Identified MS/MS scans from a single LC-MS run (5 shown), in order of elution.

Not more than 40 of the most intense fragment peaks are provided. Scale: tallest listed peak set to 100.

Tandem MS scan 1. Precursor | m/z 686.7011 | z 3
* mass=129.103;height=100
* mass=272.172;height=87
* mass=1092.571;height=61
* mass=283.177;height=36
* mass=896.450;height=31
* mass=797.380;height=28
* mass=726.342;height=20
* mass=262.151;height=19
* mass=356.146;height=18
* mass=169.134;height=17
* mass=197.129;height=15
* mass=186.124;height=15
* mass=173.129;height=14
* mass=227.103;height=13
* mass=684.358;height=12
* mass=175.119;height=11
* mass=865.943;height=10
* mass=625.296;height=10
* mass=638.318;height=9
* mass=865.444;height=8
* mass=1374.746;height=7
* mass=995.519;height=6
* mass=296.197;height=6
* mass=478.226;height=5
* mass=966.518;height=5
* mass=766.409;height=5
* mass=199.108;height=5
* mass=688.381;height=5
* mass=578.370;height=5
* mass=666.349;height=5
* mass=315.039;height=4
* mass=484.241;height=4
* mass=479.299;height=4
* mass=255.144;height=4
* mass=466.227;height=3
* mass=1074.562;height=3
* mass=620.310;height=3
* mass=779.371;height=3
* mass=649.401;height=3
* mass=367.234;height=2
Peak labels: 169.134 = int. PV-28, 173.129 = a2, 175.119 = y1, 186.124 = int. GK, 197.129 = int. PV, 199.108 = int. PE-28, 227.103 = int. PE, 262.151 = y2, 283.177 = int. PGK, 296.197 = int. PVV, 356.146 = int. PEE, 367.234 = int. PVVA, 478.226 = y4, 479.299 = int. PGKPV, 484.241 = int. KPEE, 578.370 = int. PGKPVV, 625.296 = y5, 638.318 = int. PEEPGK, 666.349 = b6-18, 684.358 = b6, 726.342 = y6, 779.371 = y7-18, 797.380 = y7, 865.444 = y16^2, 865.943 = y16^2 M+1, 896.450 = y8, 995.519 = y9, 1074.562 = y10-18, 1092.571 = y10, 1374.746 = y13
Sequence: SLKPEEPGKPVVATFSESR
Estimated probability: 99%
PTMs: none
Precursor mass error: +1.0 ppm
Source protein: SIGLEC family-like protein 1 (SIGLECL1, Q8N7X8)
Residues whose order the peaks leave open: S1-K3, P4-E6, P7-K9, S16-E17

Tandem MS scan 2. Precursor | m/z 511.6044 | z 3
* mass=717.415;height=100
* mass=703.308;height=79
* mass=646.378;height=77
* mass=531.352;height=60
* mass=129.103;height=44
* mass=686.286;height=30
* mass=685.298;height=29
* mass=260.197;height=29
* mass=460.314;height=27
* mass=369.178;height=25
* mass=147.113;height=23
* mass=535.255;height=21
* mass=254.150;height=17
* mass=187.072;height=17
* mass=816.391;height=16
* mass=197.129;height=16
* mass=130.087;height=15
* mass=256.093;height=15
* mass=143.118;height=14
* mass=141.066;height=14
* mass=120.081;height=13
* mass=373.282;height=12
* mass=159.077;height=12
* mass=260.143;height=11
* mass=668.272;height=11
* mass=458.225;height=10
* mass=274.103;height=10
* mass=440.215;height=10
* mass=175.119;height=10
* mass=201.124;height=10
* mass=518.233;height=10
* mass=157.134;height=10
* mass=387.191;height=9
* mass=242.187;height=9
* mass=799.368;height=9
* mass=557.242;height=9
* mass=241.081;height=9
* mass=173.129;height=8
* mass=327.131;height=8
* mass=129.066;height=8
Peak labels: 129.103 = y1-18, 130.087 = y1-17, 141.066 = int. AS-18, 147.113 = y1, 159.077 = int. AS, 173.129 = int. SL-28, 187.072 = int. AD, 201.124 = int. SL, 242.187 = y2-18, 256.093 = int. DAS-18, 260.143 = b2, 260.197 = y2, 274.103 = int. DAS, 373.282 = y3, 460.314 = y4, 518.233 = b4, 531.352 = y5, 646.378 = y6, 685.298 = b6-18, 686.286 = b6-17, 703.308 = b6, 717.415 = y7, 799.368 = b7-17, 816.391 = b7
Sequence: KMEEQGLADASLLK
Estimated probability: 99%
PTMs: none
Precursor mass error: -0.1 ppm
Source protein: Ataxin-10 (ATXN10, Q9UBB4)
Residues whose order the peaks leave open: K1-M2, Q5-G6

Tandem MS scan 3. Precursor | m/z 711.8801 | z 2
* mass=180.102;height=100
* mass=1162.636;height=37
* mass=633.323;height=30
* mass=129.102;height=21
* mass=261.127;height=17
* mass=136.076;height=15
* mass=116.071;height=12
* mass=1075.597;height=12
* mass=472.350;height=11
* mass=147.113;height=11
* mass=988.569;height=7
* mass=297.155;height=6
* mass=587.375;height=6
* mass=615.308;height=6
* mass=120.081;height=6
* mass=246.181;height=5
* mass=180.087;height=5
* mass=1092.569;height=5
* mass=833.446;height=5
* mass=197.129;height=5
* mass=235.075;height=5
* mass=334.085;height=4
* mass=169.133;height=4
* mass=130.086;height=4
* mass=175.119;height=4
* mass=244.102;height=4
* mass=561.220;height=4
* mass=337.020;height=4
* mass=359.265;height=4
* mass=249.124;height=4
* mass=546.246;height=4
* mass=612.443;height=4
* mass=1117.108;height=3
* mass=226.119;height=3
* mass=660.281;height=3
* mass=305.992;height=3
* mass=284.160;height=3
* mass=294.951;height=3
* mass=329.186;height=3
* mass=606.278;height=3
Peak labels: 129.102 = y1-18, 130.086 = y1-17, 147.113 = y1, 197.129 = b2-64, 246.181 = y2, 261.127 = b2, 284.160 = b3-64, 359.265 = y3, 472.350 = y4, 587.375 = y5, 988.569 = y9, 1075.597 = y10, 1162.636 = y11
Sequence: IM(+15.99)SSSTNVDLLVK
Estimated probability: 99%
PTMs: oxidation on M2
Precursor mass error: +1.5 ppm
Source protein: Protein SAAL1 (SAAL1, Q96ER3)
Residues whose order the peaks leave open: I1-M2, S5-V8

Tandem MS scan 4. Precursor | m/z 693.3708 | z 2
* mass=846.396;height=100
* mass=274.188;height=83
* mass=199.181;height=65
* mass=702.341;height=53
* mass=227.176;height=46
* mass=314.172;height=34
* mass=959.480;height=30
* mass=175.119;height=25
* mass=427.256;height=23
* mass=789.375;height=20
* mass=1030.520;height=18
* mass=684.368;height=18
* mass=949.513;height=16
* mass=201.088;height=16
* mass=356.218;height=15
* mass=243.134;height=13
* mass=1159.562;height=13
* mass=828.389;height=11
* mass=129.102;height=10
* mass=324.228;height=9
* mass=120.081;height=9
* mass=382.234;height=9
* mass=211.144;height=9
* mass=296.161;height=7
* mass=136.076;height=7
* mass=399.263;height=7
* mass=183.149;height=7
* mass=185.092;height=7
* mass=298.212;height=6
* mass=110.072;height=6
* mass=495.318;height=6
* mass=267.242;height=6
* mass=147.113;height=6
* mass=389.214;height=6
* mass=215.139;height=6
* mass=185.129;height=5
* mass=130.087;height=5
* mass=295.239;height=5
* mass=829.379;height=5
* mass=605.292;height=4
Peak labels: 175.119 = y1, 185.092 = int. SP, 185.129 = int. AL, 199.181 = a2, 201.088 = int. EA, 215.139 = int. LE-28, 227.176 = b2, 243.134 = int. LE, 274.188 = y2, 296.161 = int. LEA-18, 314.172 = int. LEA, 356.218 = b3, 389.214 = y3, 399.263 = a4, 427.256 = b4, 605.292 = y5, 684.368 = prec-18^2, 702.341 = y6, 789.375 = y7, 828.389 = y8-18, 846.396 = y8, 959.480 = y9, 1030.520 = y10, 1159.562 = y11
Sequence: LLEALGSPSEDVR
Estimated probability: 99%
PTMs: none
Precursor mass error: +5.2 ppm
Source protein: Cullin-associated NEDD8-dissociated protein 2 (CAND2, O75155)
Residues whose order the peaks leave open: S9-E10

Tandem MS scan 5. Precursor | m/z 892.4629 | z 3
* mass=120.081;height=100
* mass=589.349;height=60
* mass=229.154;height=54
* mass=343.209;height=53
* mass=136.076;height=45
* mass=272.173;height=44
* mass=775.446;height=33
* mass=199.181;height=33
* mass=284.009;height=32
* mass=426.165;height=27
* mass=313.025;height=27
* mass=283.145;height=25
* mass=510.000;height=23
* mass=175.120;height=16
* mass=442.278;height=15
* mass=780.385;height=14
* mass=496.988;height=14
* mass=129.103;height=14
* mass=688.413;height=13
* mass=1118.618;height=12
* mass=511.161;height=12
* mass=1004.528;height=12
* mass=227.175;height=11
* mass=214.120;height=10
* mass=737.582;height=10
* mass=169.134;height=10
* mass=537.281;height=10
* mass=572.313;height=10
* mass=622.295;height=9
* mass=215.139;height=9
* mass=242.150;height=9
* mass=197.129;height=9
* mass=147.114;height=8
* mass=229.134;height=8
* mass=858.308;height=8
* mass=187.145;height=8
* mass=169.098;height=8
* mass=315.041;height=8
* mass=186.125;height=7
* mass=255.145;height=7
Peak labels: 120.081 = imm(F), 136.076 = imm(Y), 169.098 = int. AP, 175.120 = y1, 186.125 = int. VN-28, 187.145 = int. TL-28, 197.129 = int. TL-18, 199.181 = int. IL-28, 214.120 = int. VN, 215.139 = int. TL, 227.175 = int. IL, 242.150 = int. QI, 255.145 = y2-17, 272.173 = y2, 283.145 = a2, 343.209 = y3, 426.165 = b3, 442.278 = y4, 572.313 = y5-17, 589.349 = y5, 688.413 = y6, 775.446 = y7, 780.385 = b6, 1118.618 = y10
Sequence: YFDQILVNVGNFFTLESVFVAPR
Estimated probability: 90%
PTMs: none
Precursor mass error: -4.7 ppm
Source protein: Cerebellin-4 (CBLN4, Q9NTU7)
Residues whose order the peaks leave open: Y1-D3, Q4-L6, V7-F13, T14-E16

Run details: The sample originates from Homo sapiens. Fragmentation technique: HCD.